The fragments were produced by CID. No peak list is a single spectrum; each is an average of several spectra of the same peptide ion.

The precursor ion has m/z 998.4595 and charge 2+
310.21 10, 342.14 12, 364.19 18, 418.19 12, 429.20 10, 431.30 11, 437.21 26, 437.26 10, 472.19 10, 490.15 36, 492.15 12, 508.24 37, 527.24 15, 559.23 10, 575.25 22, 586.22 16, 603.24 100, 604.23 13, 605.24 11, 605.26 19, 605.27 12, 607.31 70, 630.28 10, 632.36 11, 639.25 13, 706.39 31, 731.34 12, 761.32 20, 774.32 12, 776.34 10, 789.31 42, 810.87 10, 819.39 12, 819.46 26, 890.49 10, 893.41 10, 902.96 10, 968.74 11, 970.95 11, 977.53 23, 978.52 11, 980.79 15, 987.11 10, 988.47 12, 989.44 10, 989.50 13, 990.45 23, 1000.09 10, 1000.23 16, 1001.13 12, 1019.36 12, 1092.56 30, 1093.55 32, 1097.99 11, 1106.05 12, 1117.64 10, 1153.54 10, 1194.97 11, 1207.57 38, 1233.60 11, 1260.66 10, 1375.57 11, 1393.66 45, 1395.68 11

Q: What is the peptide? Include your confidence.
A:
* GMGDELWDDSALVVAFDR: confident, 99%

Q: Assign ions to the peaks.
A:
| m/z | ion |
|---|---|
| 429.20 | internal ELW |
| 437.21 | y3 |
| 490.15 | b5 |
| 508.24 | y4 |
| 603.24 | b6 |
| 604.23 | b6 isotope |
| 607.31 | y5 |
| 706.39 | y6 |
| 761.32 | a7 |
| 789.31 | b7 |
| 819.46 | y7 |
| 890.49 | y8 |
| 977.53 | y9 |
| 978.52 | y9 isotope |
| 989.44 | p-H2O^2 |
| 1019.36 | b9 |
| 1092.56 | y10 |
| 1207.57 | y11 |
| 1393.66 | y12 |

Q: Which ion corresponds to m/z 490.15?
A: The signal at m/z 490.15 is annotated b5: the first 5 residues (GMGDE), charge 1+.

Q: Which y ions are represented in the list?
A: y3, y4, y5, y6, y7, y8, y9, y10, y11 and y12.